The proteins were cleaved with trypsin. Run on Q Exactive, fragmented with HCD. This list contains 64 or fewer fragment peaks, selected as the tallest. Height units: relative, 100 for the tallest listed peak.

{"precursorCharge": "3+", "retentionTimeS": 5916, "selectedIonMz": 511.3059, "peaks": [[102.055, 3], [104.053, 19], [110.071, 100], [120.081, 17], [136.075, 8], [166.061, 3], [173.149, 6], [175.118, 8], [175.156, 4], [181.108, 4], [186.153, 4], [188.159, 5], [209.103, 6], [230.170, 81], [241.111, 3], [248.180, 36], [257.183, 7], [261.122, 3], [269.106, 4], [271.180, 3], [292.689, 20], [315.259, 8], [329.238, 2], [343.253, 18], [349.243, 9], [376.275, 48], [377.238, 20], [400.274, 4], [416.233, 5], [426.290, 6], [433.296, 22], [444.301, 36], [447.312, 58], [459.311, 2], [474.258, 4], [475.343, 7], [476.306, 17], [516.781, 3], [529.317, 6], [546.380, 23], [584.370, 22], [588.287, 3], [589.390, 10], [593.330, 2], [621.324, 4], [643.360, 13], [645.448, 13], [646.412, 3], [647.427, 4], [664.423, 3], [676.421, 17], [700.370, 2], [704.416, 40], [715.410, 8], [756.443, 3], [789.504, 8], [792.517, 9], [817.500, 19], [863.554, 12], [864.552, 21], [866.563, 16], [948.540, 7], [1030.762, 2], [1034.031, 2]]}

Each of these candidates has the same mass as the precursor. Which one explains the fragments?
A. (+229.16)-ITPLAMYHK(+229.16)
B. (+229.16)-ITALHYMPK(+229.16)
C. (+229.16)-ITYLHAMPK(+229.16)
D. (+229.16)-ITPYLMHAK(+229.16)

Candidate D.

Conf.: high, 99%
Annotation: 110.071 immonium H, 230.170 whole tag, 447.312 y_2, 376.275 y_1, 704.416 b_4, 444.301 b_2, 584.370 y_3, 292.689 y_3++, 104.053 immonium M, 817.500 b_5, 343.253 b_1, 676.421 a_4, 715.410 y_4, 789.504 a_5, 136.075 immonium Y, 315.259 a_1, 948.540 b_6, 209.103 internal-HA, 426.290 b_2-H2O, 269.106 internal-MH, 181.108 internal-HA-CO, 261.122 internal-PY, 241.111 internal-MH-CO